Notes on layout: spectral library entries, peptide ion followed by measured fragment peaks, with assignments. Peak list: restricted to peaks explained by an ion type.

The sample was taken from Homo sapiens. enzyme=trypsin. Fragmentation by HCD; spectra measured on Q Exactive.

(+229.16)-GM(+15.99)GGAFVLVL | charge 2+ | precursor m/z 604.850
120.081; 43 = F immonium
132.102; 1 = y1
213.160; 4 = y2-H2O
219.150; 5 = internal FV-CO
230.171; 9 = intact tag
231.171; 10 = y2
247.145; 1 = internal FV
434.228; 1 = b2
484.273; 4 = b4-CH4SO
548.273; 9 = b4
555.310; 15 = b5-CH4SO
591.314; 8 = a5
619.309; 82 = b5
702.379; 38 = b6-CH4SO
738.384; 13 = a6
766.377; 100 = b6
801.448; 32 = b7-CH4SO
837.451; 10 = a7
865.445; 52 = b7
914.531; 11 = b8-CH4SO
950.536; 2 = a8
978.531; 8 = b8
Assignment confidence: 99%

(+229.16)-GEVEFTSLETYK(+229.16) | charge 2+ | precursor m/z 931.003
120.081; 6 = F immonium
136.076; 4 = Y immonium
230.170; 100 = intact tag
243.133; 2 = internal LE
287.192; 5 = b1
376.276; 60 = y1
388.241; 20 = a2
416.234; 49 = b2
487.307; 15 = a3
515.303; 23 = b3
539.340; 21 = y2
616.351; 13 = a4
640.386; 35 = y3
644.345; 52 = b4
763.418; 14 = a5
769.427; 20 = y4
791.412; 23 = b5
874.448; 4 = b6-H2O
882.512; 5 = y5
892.464; 19 = b6
921.997; 13 = precursor-H2O²⁺
961.484; 5 = b7-H2O
969.544; 14 = y6
979.493; 30 = b7
1070.593; 14 = y7
1074.567; 10 = b8-H2O
1092.582; 4 = b8
1093.581; 4 = b8 isotope
1217.656; 12 = y8
1221.623; 19 = b9
1322.657; 4 = b10
1346.700; 13 = y9
1445.766; 5 = y10
1574.802; 4 = y11
Assignment confidence: 99%

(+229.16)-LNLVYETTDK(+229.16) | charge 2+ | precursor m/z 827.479
136.076; 8 = Y immonium
200.139; 5 = internal NL-CO
228.134; 5 = internal NL
230.170; 100 = intact tag
293.113; 1 = internal YE
315.259; 22 = a1
327.203; 2 = internal NLV
343.254; 21 = b1
359.250; 3 = y1-NH3
376.276; 74 = y1
429.302; 8 = a2
457.297; 48 = b2
491.303; 8 = y2
542.387; 27 = a3
570.382; 52 = b3
592.350; 11 = y3
641.453; 6 = a4
669.450; 40 = b4
693.398; 23 = y4
804.431; 5 = y5-H2O
804.514; 3 = a5
818.478; 2 = precursor-H2O²⁺
818.963; 5 = precursor-NH3²⁺
822.441; 10 = y5
832.511; 14 = b5
933.563; 3 = a6
961.554; 16 = b6
967.489; 1 = y6-H2O
985.505; 26 = y6
1062.603; 5 = b7
1084.571; 13 = y7
1145.639; 1 = b8-H2O
1197.662; 7 = y8
1278.676; 11 = b9
1294.672; 2 = y9-NH3
1311.698; 9 = y9
Assignment confidence: 99%

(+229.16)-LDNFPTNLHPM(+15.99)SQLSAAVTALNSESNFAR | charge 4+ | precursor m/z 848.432
120.081; 20 = F immonium
158.093; 7 = y1-NH3
175.119; 40 = y1
230.170; 100 = intact tag
246.157; 9 = y2
315.259; 20 = a1
343.255; 31 = b1
458.281; 23 = b2
507.268; 12 = y4
572.324; 31 = b3
594.300; 42 = y5
641.341; 13 = b9²⁺
691.397; 13 = a4
719.395; 60 = b4
723.343; 27 = y6
810.375; 53 = y7
907.390; 22 = y8-NH3
924.418; 96 = y8
1020.483; 9 = y9-NH3
1031.539; 22 = b7
1037.500; 39 = y9
1091.516; 7 = y10-NH3
1108.539; 28 = y10
1144.620; 30 = b8
1192.569; 10 = y11-NH3
1209.588; 27 = y11
1253.691; 10 = a9
1281.680; 55 = b9
Assignment confidence: 85%
Runners-up: (+229.16)-LDNFPTNLHP(+15.99)MSQLSAAVTALNSESNFAR, probability 15%

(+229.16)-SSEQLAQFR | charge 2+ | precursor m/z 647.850
120.081; 21 = F immonium
158.092; 23 = y1-NH3
175.119; 54 = y1
230.170; 100 = intact tag
289.206; 22 = a1
305.161; 26 = y2-NH3
313.187; 4 = internal QLA
317.202; 42 = b1
322.187; 15 = y2
345.141; 5 = internal SEQ
376.239; 5 = a2
404.233; 6 = b2
433.219; 4 = y3-NH3
450.245; 6 = y3
505.283; 6 = a3
521.282; 18 = y4
533.278; 45 = b3
633.343; 19 = a4
634.364; 14 = y5
638.844; 16 = precursor-H2O²⁺
643.324; 3 = b4-H2O
661.336; 95 = b4
746.426; 14 = a5
762.425; 25 = y6
774.419; 55 = b5
817.460; 5 = a6
845.456; 51 = b6
891.468; 10 = y7
973.514; 24 = b7
978.501; 18 = y8
Assignment confidence: 99%